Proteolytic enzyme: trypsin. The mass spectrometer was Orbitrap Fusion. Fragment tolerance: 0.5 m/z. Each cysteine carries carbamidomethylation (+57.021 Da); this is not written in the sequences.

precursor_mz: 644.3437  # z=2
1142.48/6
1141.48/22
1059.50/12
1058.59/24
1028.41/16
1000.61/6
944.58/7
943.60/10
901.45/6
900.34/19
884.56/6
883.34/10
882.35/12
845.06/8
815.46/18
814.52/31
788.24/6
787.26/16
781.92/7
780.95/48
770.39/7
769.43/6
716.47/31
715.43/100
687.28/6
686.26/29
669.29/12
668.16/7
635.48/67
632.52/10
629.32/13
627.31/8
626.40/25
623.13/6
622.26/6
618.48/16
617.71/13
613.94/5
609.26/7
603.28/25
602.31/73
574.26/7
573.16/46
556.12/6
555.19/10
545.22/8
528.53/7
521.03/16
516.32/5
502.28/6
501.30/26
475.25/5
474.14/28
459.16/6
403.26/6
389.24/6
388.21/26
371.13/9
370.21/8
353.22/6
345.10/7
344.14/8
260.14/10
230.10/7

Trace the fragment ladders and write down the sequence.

Precursor: m/z 644.3437; charge: 2+; neutral mass: 1286.673 Da.

The y ions, taken from the C-terminus, build up from water plus a proton (19.018):
y2 260.14: +241.12 = a mass that would fit K/Q + L/I
y3 388.21: +128.07 = K/Q
y4 501.30: +113.09 = L/I
y5 602.31: +101.01 = T
y6 715.43: +113.12 = L/I
y7 814.52: +99.09 = V
y8 943.60: +129.08 = E
y9 1058.59: +114.99 = D
Last y ion to MH+: 229.09 = a mass that would fit D + N, or K/Q + T

Reading from the N-terminal end, the b series starts at a proton (1.007):
b2 230.10: +229.09 = a mass that would fit D + N, or K/Q + T
b3 345.10: +115.00 = D
b4 474.14: +129.04 = E
b5 573.16: +99.02 = V
b6 686.26: +113.10 = L/I
b7 787.26: +101.00 = T
b8 900.34: +113.08 = L/I
b9 1028.41: +128.07 = K/Q
b10 1141.48: +113.07 = L/I
The gap from the last b ion to the whole peptide (MH+, less water) is 128.19, which corresponds to K/Q

Combined: {229.09}DEVLTL(K/Q)L(K/Q). These steps give only the mass of each gap. Any L could be I.

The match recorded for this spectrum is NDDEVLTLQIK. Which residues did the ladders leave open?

ND weighs 229.070, for the gap of 229.09.
Its calculated mass is 1286.672 Da, and the precursor gives 1286.673.

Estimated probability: 99%
Peaks accounted for:
m/z 230.10: b(2)
m/z 260.14: y(2)
m/z 345.10: b(3)
m/z 370.21: y(3)-H2O
m/z 371.13: y(3)-NH3
m/z 388.21: y(3)
m/z 389.24: y(3) iso1
m/z 474.14: b(4)
m/z 475.25: b(4) iso1
m/z 501.30: y(4)
m/z 502.28: y(4) iso1
m/z 545.22: a(5)
m/z 555.19: b(5)-H2O
m/z 573.16: b(5)
m/z 574.26: b(5) iso1
m/z 602.31: y(5)
m/z 603.28: y(5) iso1
m/z 635.48: parent-H2O(2+)
m/z 668.16: b(6)-H2O
m/z 669.29: b(6)-NH3
m/z 686.26: b(6)
m/z 687.28: b(6) iso1
m/z 715.43: y(6)
m/z 716.47: y(6) iso1
m/z 769.43: b(7)-H2O
m/z 770.39: b(7)-NH3
m/z 787.26: b(7)
m/z 788.24: b(7) iso1
m/z 814.52: y(7)
m/z 815.46: y(7) iso1
m/z 882.35: b(8)-H2O
m/z 900.34: b(8)
m/z 901.45: b(8) iso1
m/z 943.60: y(8)
m/z 944.58: y(8) iso1
m/z 1028.41: b(9)
m/z 1058.59: y(9)
m/z 1059.50: y(9) iso1
m/z 1141.48: b(10)
m/z 1142.48: b(10) iso1